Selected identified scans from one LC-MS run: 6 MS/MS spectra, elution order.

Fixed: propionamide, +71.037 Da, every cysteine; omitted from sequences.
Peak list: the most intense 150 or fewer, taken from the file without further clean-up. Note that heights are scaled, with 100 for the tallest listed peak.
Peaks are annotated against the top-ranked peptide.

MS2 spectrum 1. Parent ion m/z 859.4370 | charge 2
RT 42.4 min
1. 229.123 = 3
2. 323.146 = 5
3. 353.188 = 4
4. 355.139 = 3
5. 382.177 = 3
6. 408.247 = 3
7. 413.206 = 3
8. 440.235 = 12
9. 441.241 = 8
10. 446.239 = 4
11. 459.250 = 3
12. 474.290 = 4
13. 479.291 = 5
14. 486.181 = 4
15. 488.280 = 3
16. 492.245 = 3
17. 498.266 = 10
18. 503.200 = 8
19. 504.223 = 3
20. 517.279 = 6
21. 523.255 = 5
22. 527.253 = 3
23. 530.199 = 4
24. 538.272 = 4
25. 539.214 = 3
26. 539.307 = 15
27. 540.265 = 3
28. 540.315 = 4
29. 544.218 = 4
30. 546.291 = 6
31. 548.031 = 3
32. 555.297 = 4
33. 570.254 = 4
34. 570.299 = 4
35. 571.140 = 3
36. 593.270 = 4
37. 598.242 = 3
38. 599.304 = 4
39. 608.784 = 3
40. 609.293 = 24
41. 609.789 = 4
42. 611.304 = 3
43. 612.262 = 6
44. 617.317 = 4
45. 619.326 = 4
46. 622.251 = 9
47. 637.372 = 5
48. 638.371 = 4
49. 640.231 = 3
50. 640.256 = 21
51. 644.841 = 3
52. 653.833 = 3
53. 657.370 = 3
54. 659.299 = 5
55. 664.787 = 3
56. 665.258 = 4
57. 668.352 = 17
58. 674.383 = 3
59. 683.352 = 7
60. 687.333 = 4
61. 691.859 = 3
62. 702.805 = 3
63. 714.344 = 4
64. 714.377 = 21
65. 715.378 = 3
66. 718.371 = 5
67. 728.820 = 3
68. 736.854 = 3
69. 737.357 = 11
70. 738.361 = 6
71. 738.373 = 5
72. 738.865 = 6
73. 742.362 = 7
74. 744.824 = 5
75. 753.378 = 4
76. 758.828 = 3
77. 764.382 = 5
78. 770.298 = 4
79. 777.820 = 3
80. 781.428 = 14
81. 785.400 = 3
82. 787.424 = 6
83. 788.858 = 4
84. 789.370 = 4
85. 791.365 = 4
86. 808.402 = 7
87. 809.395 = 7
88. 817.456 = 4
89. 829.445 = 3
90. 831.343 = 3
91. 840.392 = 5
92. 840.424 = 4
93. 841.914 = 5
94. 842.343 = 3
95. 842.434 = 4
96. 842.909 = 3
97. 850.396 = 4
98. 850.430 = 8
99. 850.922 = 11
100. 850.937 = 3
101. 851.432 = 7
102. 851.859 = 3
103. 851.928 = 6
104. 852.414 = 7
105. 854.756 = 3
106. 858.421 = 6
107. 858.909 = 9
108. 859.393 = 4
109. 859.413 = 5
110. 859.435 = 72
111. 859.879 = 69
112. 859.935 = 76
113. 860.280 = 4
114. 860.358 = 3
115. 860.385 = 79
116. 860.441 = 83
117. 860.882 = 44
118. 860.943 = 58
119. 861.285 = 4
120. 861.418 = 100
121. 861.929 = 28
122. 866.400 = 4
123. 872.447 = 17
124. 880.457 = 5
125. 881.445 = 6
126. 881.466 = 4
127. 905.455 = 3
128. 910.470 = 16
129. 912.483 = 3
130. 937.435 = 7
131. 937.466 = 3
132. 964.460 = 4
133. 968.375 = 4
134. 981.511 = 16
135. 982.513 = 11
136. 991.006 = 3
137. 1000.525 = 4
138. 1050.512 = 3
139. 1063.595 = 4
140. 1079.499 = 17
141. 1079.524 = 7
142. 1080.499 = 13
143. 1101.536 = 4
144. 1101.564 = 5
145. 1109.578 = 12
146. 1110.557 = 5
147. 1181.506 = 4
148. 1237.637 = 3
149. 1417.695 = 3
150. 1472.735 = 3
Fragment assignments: 440.235 [y3]; 539.307 [y4]; 668.352 [y5]; 781.428 [y6]; 910.470 [y7]; 981.511 [y8]; 1109.578 [y9]; 555.297 [y9++]; 1237.637 [y10]; 619.326 [y10++]; 683.352 [y11++]; 353.188 [b3]; 609.293 [b5]; 737.357 [b6]; 808.402 [b7]; 937.435 [b8]; 1050.512 [b9]; 546.291 [y9-H2O++]; 738.373 [y12-H2O++]; 791.365 [b7-NH3]; 850.430 [p-H2O++]; 850.922 [p-NH3++]; 859.435 [p++]; 498.266 [internal LQQQ]; 441.241 [y3 13C]; 540.315 [y4 13C]; 738.361 [b6 13C]; 850.937 [p-H2O++ 13C]; 859.935 [p++ 13C]; 982.513 [y8 13C]
Putative peptide: [Gln->pyro-Glu]-QLQQQQAELEVHQR - confident
Formula: C72H116N24O25; Share of listed intensity explained: 29%; Species: Homo sapiens

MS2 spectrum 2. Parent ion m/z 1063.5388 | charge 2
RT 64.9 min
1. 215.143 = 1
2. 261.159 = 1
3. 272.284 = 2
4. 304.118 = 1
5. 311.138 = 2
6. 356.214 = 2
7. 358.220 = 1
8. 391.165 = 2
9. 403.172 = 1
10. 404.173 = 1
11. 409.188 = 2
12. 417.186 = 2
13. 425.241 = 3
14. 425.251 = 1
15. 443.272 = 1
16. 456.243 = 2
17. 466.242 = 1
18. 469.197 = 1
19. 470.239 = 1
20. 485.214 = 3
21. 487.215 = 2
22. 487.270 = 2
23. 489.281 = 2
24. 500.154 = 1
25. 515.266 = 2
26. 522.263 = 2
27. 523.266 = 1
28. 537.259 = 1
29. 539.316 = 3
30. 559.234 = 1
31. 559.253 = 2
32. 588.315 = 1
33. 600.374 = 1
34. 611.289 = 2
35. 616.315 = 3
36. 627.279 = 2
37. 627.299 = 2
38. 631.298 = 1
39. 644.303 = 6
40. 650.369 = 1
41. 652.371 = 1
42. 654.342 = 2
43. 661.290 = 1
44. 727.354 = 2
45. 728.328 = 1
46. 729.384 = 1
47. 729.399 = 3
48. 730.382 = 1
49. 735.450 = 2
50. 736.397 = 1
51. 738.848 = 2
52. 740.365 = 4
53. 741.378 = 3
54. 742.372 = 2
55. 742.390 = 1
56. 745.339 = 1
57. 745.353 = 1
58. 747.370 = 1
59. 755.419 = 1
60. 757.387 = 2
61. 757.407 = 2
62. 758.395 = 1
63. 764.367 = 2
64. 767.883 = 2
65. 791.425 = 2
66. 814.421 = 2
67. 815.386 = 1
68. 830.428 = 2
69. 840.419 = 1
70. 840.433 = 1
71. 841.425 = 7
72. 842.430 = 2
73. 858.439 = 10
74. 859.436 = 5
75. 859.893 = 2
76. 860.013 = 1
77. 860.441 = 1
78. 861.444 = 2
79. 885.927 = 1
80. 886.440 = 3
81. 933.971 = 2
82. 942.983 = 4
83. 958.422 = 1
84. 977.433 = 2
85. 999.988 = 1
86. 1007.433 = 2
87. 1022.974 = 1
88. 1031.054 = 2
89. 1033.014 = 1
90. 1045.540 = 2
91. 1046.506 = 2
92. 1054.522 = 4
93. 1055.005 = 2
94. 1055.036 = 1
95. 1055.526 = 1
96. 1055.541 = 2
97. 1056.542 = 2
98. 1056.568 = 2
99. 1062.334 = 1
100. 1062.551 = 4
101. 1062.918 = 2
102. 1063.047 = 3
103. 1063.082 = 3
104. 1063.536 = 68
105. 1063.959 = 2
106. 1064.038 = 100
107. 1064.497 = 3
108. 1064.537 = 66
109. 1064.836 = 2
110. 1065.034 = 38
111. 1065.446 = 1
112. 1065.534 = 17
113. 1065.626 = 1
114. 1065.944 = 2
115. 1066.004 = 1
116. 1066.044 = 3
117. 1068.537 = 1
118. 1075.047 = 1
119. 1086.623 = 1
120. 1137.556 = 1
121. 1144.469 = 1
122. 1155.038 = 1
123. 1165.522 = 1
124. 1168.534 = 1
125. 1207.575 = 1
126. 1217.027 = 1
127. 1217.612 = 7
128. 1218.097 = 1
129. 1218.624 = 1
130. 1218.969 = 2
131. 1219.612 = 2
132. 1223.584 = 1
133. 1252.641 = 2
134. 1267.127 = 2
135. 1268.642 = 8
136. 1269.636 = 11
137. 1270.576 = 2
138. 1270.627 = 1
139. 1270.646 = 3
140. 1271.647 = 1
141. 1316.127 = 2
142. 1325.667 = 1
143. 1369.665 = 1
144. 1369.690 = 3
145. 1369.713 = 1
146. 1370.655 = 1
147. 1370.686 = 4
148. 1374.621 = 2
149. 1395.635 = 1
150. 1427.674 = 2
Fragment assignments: 539.316 [y4]; 654.342 [y5]; 741.378 [y6]; 1056.568 [y9]; 1268.642 [y11]; 1369.690 [y12]; 885.927 [y15++]; 356.214 [b3]; 644.303 [b5]; 757.387 [b6]; 858.439 [b7]; 933.971 [y16-NH3++]; 627.279 [b5-NH3]; 740.365 [b6-NH3]; 840.433 [b7-H2O]; 841.425 [b7-NH3]; 215.143 [a2]; 616.315 [a5]; 729.399 [a6]; 1054.522 [p-H2O++]; 1055.005 [p-NH3++]; 1063.536 [p++]; 515.266 [internal ICNL]; 758.395 [b6 13C]; 842.430 [b7-NH3 13C]; 859.436 [b7 13C]; 860.441 [b7 13C2]; 1064.038 [p++ 13C]; 1064.537 [p++ 13C2]; 1065.034 [p++ 13C3]; 1269.636 [y11 13C]; 1270.646 [y11 13C2]; 1271.647 [y11 13C3]; 1370.686 [y12 13C]
Putative peptide: LEICNLTPDTLTSDTYKK - probable
Formula: C92H152N22O33S; Share of listed intensity explained: 64%; Species: Homo sapiens

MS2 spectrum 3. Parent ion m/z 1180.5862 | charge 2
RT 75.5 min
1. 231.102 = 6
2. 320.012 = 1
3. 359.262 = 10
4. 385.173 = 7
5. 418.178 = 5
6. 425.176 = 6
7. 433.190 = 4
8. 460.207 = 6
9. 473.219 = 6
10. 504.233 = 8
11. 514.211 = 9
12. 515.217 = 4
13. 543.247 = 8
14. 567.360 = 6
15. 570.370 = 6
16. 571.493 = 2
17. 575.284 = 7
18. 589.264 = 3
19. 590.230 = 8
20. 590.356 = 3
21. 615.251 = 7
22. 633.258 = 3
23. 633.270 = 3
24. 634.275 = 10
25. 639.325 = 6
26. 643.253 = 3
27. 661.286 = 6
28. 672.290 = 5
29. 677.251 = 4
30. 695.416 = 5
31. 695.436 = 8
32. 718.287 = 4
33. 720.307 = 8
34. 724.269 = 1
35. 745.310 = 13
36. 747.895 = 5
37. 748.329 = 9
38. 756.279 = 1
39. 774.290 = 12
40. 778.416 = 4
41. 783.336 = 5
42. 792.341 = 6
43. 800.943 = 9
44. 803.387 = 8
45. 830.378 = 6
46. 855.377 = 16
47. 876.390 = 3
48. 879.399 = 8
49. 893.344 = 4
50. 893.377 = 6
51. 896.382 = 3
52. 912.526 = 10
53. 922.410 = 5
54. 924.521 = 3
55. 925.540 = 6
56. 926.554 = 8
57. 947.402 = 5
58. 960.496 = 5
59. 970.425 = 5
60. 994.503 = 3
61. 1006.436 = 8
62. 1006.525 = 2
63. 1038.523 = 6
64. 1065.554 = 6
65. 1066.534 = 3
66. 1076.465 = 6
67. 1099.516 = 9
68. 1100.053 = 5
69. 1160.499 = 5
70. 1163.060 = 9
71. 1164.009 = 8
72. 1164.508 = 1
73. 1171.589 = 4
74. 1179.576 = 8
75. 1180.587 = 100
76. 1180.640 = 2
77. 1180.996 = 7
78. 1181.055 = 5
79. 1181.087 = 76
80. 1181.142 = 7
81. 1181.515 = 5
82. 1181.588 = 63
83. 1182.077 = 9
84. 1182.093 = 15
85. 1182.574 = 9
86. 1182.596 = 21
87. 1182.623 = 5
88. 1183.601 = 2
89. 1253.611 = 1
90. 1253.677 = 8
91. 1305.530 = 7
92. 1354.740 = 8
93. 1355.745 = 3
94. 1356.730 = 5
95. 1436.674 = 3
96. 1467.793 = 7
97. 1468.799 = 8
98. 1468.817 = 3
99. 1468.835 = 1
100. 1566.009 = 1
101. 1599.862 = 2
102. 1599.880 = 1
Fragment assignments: 359.262 [y3]; 567.360 [y5]; 695.416 [y6]; 924.521 [y8]; 1253.677 [y11]; 1354.740 [y12]; 1467.793 [y13]; 1065.554 [y19++]; 231.102 [b2]; 633.270 [b6]; 893.344 [b8]; 1006.436 [b9]; 514.211 [b5-H2O]; 615.251 [b6-H2O]; 1305.530 [b12-H2O]; 1171.589 [p-H2O++]; 1180.587 [p++]; 515.217 [b5-H2O 13C]; 1355.745 [y12 13C]; 1468.799 [y13 13C]
Putative peptide: TEETATEMLTSELQTQAHVIK - probable
Formula: C99H166N26O38S; Share of listed intensity explained: 26%; Species: Homo sapiens

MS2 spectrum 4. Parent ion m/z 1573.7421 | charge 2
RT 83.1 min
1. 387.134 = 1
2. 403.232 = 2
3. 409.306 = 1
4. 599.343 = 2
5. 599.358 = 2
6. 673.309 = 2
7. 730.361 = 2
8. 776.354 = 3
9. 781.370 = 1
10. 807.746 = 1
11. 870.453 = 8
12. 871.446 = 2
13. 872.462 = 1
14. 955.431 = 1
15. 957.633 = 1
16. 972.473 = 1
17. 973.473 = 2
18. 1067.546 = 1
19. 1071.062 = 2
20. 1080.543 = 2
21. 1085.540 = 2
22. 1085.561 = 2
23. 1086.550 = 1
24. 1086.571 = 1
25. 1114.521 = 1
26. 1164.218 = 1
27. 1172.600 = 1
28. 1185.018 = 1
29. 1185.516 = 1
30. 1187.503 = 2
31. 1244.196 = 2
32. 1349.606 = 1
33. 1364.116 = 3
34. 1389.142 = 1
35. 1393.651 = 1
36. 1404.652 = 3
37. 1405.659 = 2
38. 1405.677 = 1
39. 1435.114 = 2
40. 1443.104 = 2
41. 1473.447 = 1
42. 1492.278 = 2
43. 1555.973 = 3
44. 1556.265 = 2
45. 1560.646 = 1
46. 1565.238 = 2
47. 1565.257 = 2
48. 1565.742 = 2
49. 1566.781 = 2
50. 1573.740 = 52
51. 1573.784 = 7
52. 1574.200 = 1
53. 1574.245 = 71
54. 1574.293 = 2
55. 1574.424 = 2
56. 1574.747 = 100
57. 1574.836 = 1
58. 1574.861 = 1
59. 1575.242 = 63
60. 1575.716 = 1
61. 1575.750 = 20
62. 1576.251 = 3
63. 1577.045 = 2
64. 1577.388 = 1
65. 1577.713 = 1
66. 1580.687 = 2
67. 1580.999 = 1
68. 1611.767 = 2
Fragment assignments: 403.232 [y3]; 599.358 [y5]; 870.453 [y7]; 1404.652 [y12]; 673.309 [b6]; 972.473 [b8]; 1085.561 [b9]; 1172.600 [b10]; 1067.546 [b9-H2O]; 1565.238 [p-NH3++]; 1573.740 [p++]; 387.134 [internal DPC]; 1086.571 [b9 13C]; 1405.659 [y12 13C]; 1565.742 [p-NH3++ 13C]; 1574.245 [p++ 13C]; 1574.747 [p++ 13C2]; 1575.242 [p++ 13C3]
Putative peptide: LQETSNWLLSQQQADGSFQDPCPVLDR - probable
Formula: C135H208N38O47S; Share of listed intensity explained: 77%; Species: Homo sapiens

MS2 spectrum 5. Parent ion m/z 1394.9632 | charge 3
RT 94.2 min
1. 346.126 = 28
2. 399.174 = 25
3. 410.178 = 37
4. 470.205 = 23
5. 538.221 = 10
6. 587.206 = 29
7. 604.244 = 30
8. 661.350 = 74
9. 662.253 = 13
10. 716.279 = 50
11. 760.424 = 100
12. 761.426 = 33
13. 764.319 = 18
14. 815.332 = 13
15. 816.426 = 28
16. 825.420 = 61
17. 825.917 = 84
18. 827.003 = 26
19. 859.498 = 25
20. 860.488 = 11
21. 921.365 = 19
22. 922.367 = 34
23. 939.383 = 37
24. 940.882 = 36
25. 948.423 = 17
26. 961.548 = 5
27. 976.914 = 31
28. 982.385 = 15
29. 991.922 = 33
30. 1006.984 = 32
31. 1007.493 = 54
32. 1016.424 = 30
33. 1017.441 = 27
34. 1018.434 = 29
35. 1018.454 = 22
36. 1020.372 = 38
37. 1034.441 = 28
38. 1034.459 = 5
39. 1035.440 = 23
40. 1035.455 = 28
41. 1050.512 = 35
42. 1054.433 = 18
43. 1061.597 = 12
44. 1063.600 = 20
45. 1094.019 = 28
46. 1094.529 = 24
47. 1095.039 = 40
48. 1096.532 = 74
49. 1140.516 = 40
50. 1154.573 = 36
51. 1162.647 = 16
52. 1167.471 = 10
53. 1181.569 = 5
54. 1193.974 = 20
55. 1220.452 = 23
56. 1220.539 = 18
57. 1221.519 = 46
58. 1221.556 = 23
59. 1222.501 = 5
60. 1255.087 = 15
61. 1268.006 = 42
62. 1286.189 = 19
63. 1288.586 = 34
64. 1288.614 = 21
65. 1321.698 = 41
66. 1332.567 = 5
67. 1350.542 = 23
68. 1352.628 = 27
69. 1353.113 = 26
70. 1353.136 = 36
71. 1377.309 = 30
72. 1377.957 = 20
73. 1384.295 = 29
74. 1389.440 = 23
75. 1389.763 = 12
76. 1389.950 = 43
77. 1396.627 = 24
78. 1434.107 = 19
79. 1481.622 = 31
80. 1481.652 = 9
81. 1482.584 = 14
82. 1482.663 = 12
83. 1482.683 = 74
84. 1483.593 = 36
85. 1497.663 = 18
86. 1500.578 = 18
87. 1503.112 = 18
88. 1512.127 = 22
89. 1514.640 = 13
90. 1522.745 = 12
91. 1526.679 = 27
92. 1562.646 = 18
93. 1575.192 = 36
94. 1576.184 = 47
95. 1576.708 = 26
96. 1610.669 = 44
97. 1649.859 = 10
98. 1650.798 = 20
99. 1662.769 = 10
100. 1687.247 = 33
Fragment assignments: 661.350 [y6]; 760.424 [y7]; 859.498 [y8]; 1061.597 [y10]; 1162.647 [y11]; 1649.859 [y16]; 825.420 [y16++]; 1006.984 [y19++]; 1050.512 [y20++]; 1094.019 [y21++]; 1575.192 [y29++]; 604.244 [b5]; 921.365 [b8]; 1034.441 [b9]; 1220.539 [b10]; 816.426 [y16-H2O++]; 587.206 [b5-NH3]; 1016.424 [b9-H2O]; 1017.441 [b9-NH3]; 1332.567 [b11-NH3]; 761.426 [y7 13C]; 825.917 [y16++ 13C]; 1007.493 [y19++ 13C]; 1035.440 [b9 13C]; 1094.529 [y21++ 13C]; 1095.039 [y21++ 13C2]
Putative peptide: MESQQESTLWEMQSDSVSSSFEPTMSATTTVVGEQISK - probable
Formula: C174H276N44O69S3; Share of listed intensity explained: 32%; Species: Homo sapiens

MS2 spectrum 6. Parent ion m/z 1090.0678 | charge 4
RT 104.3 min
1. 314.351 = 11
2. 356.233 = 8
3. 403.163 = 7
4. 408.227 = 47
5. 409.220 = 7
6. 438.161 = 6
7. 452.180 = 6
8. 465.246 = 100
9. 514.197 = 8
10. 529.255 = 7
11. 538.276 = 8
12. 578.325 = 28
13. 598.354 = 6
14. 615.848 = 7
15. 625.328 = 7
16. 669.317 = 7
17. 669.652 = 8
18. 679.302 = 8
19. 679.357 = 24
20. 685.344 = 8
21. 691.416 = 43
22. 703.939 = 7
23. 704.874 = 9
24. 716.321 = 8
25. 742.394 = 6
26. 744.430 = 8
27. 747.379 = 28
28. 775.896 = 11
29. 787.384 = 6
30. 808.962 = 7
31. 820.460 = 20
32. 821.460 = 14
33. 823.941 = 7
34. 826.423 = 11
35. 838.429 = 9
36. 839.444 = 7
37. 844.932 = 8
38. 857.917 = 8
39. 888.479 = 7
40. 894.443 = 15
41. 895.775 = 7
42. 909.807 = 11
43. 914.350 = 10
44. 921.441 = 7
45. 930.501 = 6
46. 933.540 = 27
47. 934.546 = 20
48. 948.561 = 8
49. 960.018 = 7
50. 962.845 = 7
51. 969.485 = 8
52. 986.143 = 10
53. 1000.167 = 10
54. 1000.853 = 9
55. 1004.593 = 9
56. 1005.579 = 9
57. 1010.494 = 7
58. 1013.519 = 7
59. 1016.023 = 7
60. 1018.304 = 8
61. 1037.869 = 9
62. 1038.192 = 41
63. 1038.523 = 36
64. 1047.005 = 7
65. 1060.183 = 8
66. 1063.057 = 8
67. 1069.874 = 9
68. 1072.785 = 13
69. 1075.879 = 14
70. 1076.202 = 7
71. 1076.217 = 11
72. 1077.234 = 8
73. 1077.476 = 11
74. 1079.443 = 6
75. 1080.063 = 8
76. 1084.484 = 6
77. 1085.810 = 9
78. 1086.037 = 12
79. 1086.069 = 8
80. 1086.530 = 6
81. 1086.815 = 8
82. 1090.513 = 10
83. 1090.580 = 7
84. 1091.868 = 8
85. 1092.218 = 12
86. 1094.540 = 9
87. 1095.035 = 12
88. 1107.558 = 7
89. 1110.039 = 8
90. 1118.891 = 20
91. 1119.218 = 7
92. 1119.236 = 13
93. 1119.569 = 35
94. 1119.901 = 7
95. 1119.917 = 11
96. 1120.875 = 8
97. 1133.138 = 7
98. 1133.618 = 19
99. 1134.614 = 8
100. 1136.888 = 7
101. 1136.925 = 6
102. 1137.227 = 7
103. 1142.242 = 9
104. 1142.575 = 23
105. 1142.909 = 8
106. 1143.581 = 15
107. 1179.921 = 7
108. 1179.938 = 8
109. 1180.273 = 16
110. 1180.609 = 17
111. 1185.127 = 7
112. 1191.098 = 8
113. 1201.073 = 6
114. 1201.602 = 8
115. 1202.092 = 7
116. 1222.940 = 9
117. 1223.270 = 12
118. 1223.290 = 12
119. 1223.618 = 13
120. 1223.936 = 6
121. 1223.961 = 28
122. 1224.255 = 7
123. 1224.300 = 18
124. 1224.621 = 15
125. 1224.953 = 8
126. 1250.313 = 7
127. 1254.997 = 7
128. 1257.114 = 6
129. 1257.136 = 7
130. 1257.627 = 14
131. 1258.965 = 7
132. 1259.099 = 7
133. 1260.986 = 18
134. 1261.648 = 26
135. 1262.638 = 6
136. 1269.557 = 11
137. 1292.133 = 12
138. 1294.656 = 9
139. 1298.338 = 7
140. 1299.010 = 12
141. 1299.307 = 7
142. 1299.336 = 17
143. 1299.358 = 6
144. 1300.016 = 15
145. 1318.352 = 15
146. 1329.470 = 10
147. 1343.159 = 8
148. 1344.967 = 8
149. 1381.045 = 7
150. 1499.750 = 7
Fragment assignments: 408.227 [y3]; 465.246 [y4]; 578.325 [y5]; 691.416 [y6]; 820.460 [y7]; 933.540 [y8]; 1004.593 [y9]; 1133.618 [y10]; 744.430 [y13++]; 808.962 [y14++]; 1094.540 [b19++]; 1292.133 [b23++]; 1499.750 [b27++]; 1000.167 [b27+++]; 1037.869 [b28+++]; 1142.242 [b31+++]; 1179.938 [b32+++]; 1222.940 [b33+++]; 1298.338 [b35+++]; 826.423 [b7-H2O]; 1086.037 [b19-NH3++]; 1191.098 [b21-H2O++]; 1085.810 [p-NH3++++]; 821.460 [y7 13C]; 934.546 [y8 13C]; 1086.069 [p-NH3++++ 13C]; 1086.530 [b19-NH3++ 13C]; 1095.035 [b19++ 13C]; 1134.614 [y10 13C]; 1142.575 [b31+++ 13C]; 1142.909 [b31+++ 13C2]; 1180.273 [b32+++ 13C]; 1180.609 [b32+++ 13C2]; 1223.270 [b33+++ 13C]
Putative peptide: KDVLQEMEMLNAFSTTIHVPNIATGEQLLEALELLGNFK - probable
Formula: C194H314N48O61S2; Share of listed intensity explained: 33%; Species: Homo sapiens

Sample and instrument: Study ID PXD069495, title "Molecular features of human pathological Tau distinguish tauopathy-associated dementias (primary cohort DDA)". Organism(s): Homo sapiens. Pathological Tau was isolated from post-mortem brains of people with different tauopathies (Alzheimer disease, familial AD, chronic traumatic encephalopathy, corticobasal degeneration, Pick's disease, progressive supranuclear palsy, dementia with Lewy bodies) and healthy controls to map disease-specific post-translational modifications. This subset holds data-dependent acquisition runs of sarkosyl-insoluble Tau fractions from Alzheimer disease and chronic traumatic encephalopathy cases. Recorded for this sample: material: cerebral cortex; clinical group: Alzheimer disease; extract: sarkosyl-insoluble fraction. The peptides result from digestion with trypsin. For these measurements the instrument was timsTOF Pro.